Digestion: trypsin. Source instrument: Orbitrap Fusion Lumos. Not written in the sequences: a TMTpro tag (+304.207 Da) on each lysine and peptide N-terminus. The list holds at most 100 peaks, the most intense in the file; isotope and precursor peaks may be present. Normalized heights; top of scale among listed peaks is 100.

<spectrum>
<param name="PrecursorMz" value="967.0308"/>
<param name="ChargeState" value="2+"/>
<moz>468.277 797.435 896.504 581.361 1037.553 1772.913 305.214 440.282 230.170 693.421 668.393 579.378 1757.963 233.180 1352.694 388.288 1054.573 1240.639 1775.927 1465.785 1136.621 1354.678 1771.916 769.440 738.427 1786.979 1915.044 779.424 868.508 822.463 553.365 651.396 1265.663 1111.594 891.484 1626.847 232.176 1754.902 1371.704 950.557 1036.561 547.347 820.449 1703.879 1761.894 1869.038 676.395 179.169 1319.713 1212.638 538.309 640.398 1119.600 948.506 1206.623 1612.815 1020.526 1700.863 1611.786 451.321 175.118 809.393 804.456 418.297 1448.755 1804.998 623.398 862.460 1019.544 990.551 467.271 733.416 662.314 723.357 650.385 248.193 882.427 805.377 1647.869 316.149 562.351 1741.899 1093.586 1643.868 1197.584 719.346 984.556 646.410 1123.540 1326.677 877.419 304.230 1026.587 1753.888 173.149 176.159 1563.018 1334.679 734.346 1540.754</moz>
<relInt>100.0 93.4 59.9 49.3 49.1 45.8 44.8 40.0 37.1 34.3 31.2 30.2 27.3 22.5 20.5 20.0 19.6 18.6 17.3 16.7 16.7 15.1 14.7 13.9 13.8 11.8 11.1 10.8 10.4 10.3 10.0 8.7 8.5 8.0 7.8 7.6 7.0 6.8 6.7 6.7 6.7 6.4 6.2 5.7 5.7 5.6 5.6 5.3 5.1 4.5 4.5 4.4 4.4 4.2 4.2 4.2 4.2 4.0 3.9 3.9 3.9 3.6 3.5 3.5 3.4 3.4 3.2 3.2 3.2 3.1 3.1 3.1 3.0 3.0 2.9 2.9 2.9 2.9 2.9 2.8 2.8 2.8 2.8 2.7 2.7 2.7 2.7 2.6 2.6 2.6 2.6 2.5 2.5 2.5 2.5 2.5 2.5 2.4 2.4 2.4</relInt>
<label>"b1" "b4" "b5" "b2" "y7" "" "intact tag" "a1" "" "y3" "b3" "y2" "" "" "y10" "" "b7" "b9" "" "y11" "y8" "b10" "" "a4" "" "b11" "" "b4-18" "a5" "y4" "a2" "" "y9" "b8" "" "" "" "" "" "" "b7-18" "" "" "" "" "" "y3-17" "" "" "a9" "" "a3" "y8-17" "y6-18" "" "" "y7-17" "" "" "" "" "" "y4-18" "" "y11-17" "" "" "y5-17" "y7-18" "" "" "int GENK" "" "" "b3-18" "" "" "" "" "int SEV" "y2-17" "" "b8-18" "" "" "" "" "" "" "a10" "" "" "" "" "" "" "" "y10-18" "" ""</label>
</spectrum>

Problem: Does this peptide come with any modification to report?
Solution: No, nothing to report.

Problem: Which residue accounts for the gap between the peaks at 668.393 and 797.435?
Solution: The residue matching the gap of 129.042 is glutamate (E), residue mass 129.043.

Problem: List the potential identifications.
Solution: YLSEVASGENKQ
ID confidence: 99%